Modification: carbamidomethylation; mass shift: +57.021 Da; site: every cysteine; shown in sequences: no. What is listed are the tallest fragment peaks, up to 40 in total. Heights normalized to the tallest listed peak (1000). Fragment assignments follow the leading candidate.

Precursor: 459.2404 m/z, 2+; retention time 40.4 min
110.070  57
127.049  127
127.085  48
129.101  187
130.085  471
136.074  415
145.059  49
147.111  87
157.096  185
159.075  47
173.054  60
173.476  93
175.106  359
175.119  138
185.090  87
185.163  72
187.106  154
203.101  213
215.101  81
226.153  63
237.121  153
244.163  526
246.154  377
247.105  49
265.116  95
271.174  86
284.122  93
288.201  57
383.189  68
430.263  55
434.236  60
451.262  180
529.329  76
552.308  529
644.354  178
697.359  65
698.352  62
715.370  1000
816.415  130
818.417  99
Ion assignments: y_1 +R (175.12) | y_2 +L (288.20) | y_3 +Y (451.26) | y_4 +T (552.31) | y_5 +Y (715.37) | y_6 +T (816.42) | b_2 +TT (203.10) | y_2-NH3 (271.17) | y_3-NH3 (434.24) | y_5-H2O (697.36) | b_2-H2O (185.09) | a_2 (175.11) | TY-CO internal (237.12) | TY-H2O internal (247.11) | TY internal (265.12) | Imm-Y (136.07)
Candidate peptides:
  TTYTYLR | secure, 99%
Mods: none
Molecular formula: C42H64N10O13
Theoretical neutral mass: 916.4654 Da
Bond coverage: 6 of 6
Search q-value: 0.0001
Source protein: Fibrinogen alpha chain (H4Q32_005523, A0ABQ8N0W6)
Order taken from the database: none

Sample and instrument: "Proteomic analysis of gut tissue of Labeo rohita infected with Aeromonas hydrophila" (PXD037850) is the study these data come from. Origin (species): Labeo rohita. Sample details: material: intestine tissue; treatment: vehicle (PBS injection); time: 48 hours post infection. Protein digestion was performed with trypsin. Fragmentation was carried out by HCD, with Orbitrap Fusion as the instrument.